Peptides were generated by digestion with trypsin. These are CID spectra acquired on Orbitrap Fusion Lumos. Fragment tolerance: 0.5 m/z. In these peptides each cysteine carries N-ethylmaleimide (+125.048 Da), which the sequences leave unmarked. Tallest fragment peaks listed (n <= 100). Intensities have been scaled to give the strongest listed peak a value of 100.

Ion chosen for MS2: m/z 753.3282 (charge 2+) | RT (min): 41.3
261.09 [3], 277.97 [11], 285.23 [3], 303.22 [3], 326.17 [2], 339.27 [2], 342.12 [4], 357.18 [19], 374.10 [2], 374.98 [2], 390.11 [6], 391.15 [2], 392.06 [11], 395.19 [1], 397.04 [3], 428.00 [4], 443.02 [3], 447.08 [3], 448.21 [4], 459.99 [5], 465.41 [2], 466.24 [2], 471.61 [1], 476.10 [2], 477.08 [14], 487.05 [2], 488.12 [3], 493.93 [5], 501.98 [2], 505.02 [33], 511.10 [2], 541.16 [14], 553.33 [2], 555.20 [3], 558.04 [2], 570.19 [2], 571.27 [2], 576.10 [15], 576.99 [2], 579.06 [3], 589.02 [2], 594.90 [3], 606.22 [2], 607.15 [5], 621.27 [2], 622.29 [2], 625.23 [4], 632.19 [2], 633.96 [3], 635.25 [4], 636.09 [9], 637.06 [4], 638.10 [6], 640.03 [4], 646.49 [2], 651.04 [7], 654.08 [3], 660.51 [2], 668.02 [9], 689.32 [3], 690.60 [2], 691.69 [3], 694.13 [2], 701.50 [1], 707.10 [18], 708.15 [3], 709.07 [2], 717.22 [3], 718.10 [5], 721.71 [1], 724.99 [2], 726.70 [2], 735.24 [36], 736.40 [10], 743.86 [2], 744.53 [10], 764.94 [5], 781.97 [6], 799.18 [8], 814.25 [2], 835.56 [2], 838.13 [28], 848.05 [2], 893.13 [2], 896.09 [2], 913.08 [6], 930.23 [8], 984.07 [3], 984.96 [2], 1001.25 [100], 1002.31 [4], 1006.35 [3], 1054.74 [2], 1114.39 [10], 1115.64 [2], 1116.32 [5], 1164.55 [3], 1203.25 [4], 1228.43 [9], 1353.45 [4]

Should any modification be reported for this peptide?
None.

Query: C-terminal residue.
Arginine (R).

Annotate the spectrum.
390.11,y4
576.10,y6
707.10,y7
838.13,y8
1001.25,y9
1114.39,y10
1228.43,y11
277.97,b2
392.06,b3
668.02,b5
799.18,b6
930.23,b7
1116.32,b9
1203.25,b10
651.04,b5-NH3
477.08,a4
505.02,y5 or b4
391.15,y4 isotope
576.99,y6 isotope
708.15,y7 isotope
1002.31,y9 isotope

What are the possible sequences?
YNNIYMMADSGAR
P(correct): 0.99

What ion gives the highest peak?
The signal at m/z 1001.25 is annotated y9: the last 9 residues (YMMADSGAR), charge 1+.

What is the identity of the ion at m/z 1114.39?
m/z 1114.39, ion y10, the last 10 residues (IYMMADSGAR), charge 1+.